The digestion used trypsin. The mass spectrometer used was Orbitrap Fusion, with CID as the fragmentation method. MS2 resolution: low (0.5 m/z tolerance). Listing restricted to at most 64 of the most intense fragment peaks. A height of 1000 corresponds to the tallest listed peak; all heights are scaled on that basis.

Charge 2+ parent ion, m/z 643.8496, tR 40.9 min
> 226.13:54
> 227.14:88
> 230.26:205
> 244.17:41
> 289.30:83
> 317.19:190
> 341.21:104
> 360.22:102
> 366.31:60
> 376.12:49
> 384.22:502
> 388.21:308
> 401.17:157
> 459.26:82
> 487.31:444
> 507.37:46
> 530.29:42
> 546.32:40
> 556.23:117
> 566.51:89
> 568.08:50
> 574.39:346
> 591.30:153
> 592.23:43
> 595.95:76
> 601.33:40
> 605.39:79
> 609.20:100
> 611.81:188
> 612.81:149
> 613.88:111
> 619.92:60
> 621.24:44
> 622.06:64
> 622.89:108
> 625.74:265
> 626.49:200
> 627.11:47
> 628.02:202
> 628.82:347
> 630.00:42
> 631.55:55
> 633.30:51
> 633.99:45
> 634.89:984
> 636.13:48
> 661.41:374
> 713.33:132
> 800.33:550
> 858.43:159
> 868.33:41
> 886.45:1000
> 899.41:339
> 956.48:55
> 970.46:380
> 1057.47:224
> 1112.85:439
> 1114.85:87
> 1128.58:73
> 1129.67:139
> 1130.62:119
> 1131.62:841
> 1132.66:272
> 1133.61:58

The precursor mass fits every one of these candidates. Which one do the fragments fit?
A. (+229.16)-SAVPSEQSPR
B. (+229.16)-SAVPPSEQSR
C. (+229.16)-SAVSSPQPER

C, peptide (+229.16)-SAVSSPQPER.

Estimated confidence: very high, 99%
Fragment assignments:
  886.45 b7
  634.89 precursor-H2O++
  800.33 y7
  384.22 y3-NH3
  487.31 b3
  970.46 y9
  661.41 b5
  574.39 b4
  899.41 y8
  388.21 b2
  317.19 b1
  858.43 a7
  401.17 y3
  713.33 y6
  556.23 b4-H2O
  360.22 a2
  609.20 y5-NH3
  289.30 a1
  459.26 a3
  633.30 a5
  546.32 a4